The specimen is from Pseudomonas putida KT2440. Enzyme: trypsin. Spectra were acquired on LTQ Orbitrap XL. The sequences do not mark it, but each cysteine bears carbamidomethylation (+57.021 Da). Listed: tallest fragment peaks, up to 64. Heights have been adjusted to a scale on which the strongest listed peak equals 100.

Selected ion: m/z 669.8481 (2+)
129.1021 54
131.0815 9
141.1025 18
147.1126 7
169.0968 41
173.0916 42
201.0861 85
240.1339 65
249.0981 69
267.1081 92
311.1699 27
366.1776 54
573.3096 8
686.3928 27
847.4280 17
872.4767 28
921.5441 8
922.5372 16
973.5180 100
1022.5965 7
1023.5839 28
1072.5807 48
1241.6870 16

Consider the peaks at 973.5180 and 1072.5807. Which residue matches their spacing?
Spacing 99.0627 -> valine (V), residue mass 99.0684.

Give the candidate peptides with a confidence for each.
#1 EHVTWLQAQAR (confident)

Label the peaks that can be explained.
249.0981 (b2-H2O); 267.1081 (b2); 366.1776 (b3); 573.3096 (y5); 686.3928 (y6); 872.4767 (y7); 973.5180 (y8); 1072.5807 (y9)

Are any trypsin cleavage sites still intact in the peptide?
Missed cleavages: none.

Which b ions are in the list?
b2 and b3.

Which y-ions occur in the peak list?
y5, y6, y7, y8 and y9.

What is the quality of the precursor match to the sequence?
Theoretical m/z 669.8493; mass error -1.8 ppm.